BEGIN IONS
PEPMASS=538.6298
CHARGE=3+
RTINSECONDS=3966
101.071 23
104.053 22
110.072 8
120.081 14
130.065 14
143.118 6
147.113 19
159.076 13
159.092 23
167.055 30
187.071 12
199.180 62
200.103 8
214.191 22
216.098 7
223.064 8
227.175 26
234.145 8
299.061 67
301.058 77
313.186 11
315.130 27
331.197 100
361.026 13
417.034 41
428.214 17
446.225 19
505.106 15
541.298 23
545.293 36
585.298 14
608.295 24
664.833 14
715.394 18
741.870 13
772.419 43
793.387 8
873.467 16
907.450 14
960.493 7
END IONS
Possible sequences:
  LLDAQLSTGGIVDPSK | confident
Elemental formula: C70H120N18O25 | Calculated monoisotopic mass: 1612.8672 Da | Mass error: +0.2 ppm | Intensity explained: 52% | Bond coverage: 11 of 15 | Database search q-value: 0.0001 | Protein: Plectin (Plec, Q9QXS1) | Residues: 3277-3292
Peak annotations:
- imm Q, 101.071
- y1+, 147.113
- int(TG), 159.076
- int(DA), 187.071
- a2+, 199.180
- int(AQ), 200.103
- int(TGG), 216.098
- b2+, 227.175
- y2+, 234.145
- y3-H2O+, 313.186
- int(DAQ), 315.130
- y3+, 331.197
- y4-H2O+, 428.214
- y4+, 446.225
- b5+, 541.298
- y5+, 545.293
- y7+, 715.394
- y8+, 772.419
- y9+, 873.467
- y10+, 960.493

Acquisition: The origin of the sample is Mus musculus. Sample details: strain: mHippoE-2; material: hippocampal cell line lysate; extract: RNA pulldown, streptavidin-agarose, biotin elution. Enzyme: trypsin. Instrument: Q Exactive HF.